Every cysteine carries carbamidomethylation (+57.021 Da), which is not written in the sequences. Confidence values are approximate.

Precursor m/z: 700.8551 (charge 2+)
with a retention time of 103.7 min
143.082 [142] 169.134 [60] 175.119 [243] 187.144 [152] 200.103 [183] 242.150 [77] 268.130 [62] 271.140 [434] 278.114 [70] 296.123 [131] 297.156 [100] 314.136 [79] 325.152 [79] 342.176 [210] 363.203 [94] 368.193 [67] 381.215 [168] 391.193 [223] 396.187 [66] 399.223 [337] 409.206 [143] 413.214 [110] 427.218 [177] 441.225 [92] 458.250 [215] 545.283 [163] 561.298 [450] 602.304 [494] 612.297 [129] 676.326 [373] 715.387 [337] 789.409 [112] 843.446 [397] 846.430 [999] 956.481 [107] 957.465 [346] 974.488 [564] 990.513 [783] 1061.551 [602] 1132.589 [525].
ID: [Glu->pyro-Glu]-ETTIQGLDGLSER
Certainty: 65%
Next best: another sequence or form 35%
Fragment assignments:
y8+: 846.430
y9+: 974.488
y5+: 561.298
y6+: 676.326
y9-NH3+: 957.465
a4+: 399.223
y1+: 175.119
y3+: 391.193
b4+: 427.218
b4-H2O+: 409.206
b3-H2O+: 296.123
b6+: 612.297
y7+: 789.409
y9-H2O+: 956.481
b3+: 314.136
int IQ: 242.150

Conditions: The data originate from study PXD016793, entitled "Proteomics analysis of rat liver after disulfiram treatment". The biological source of the sample is Rattus norvegicus. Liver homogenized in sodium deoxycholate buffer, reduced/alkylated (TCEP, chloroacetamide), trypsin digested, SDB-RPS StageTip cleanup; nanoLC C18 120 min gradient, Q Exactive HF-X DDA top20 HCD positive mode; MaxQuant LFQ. Sample details: strain: Sprague-Dawley; material: liver; treatment: none (standard diet alone); dose: 0 mg/kg body weight; medium: standard diet; time: 12 weeks. Peptides were generated by digestion with trypsin. Fragmentation technique: HCD.